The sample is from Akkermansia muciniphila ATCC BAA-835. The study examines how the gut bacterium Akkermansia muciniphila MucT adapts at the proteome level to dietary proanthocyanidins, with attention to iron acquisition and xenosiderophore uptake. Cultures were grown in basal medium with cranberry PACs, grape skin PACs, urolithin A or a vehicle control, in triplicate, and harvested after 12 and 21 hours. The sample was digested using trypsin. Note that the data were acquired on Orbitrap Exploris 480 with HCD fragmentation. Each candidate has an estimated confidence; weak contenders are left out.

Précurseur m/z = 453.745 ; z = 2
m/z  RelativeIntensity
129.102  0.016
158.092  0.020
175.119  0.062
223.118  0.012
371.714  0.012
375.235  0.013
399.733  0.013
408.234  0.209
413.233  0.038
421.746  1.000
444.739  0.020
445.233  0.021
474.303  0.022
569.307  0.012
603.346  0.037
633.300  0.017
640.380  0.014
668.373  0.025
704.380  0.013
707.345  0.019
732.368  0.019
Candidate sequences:
  M[Oxidation]REVTVR	very strong, 99%
Mods: oxidation on M1
Chemical formula: C36H67N13O12S
Monoisotopic mass: 905.4753 Da
Share of listed intensity explained: 80%
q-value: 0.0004
Neutral mass: 905.475 Da
Labelled peaks: 421.746 = precursor-CH4SO(2+); 175.119 = y1; 603.346 = y5; 668.373 = b6-CH4SO; 474.303 = y4; 445.233 = precursor-NH3(2+); 444.739 = precursor-H2O(2+); 158.092 = y1-NH3; 732.368 = b6; 633.300 = b5; 375.235 = y3; 704.380 = a6; 569.307 = b5-CH4SO; 371.714 = y6-NH3(2+)